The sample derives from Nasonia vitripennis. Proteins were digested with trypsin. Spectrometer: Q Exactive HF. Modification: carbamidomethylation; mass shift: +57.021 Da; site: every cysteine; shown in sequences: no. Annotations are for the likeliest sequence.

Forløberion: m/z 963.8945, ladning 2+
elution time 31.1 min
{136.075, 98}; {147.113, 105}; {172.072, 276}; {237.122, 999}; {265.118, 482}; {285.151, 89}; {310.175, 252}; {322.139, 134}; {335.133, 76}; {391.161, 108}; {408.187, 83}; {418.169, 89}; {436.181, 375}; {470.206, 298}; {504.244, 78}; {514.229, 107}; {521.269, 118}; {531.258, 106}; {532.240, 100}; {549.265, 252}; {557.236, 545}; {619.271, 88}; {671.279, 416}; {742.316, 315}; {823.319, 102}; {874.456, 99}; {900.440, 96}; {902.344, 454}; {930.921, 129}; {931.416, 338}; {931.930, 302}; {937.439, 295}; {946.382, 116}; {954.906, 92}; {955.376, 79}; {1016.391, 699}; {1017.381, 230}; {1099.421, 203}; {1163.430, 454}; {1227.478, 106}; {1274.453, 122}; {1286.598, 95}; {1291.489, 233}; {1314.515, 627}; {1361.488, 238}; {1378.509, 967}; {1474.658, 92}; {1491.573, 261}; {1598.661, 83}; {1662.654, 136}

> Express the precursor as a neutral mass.
Taking the proton mass 1.00728 off the m/z and then multiplying by 2 gives 1925.774 Da.

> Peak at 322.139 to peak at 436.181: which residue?
Here the gap is 114.042, a match for asparagine (N) with its residue mass of 114.043.

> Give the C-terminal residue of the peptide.
That is lysine (K).

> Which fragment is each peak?
147.113 is y1 +K | 310.175 is y2 +Y | 470.206 is y3 +C | 557.236 is y4 +S | 671.279 is y5 +N | 742.316 is y6 +A | 902.344 is y7 +C | 1016.391 is y8 +N | 1163.430 is y9 +M[Oxidation] | 1291.489 is y10 +Q | 1378.509 is y11 +S | 1662.654 is y14 +GNL | 265.118 is b2 +TY | 322.139 is b3 +G | 436.181 is b4 +N | 549.265 is b5 +L | 1099.421 is y9-CH4SO | 1227.478 is y10-CH4SO | 1274.453 is y10-NH3 | 1314.515 is y11-CH4SO | 1361.488 is y11-NH3 | 1598.661 is y14-CH4SO | 823.319 is y14-NH3^2 | 418.169 is b4-H2O | 531.258 is b5-H2O | 532.240 is b5-NH3 | 619.271 is b6-NH3 | 237.122 is a2 | 408.187 is a4 | 521.269 is a5 | 955.376 is parent-NH3^2 | 172.072 is int GN | 335.133 is int YGN | 136.075 is immonium Y

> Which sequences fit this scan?
  TYGNLSQM[Oxidation]NCANSCYK, confident, 99%

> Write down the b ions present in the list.
b2, b3, b4 and b5.

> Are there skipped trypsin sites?
Zero.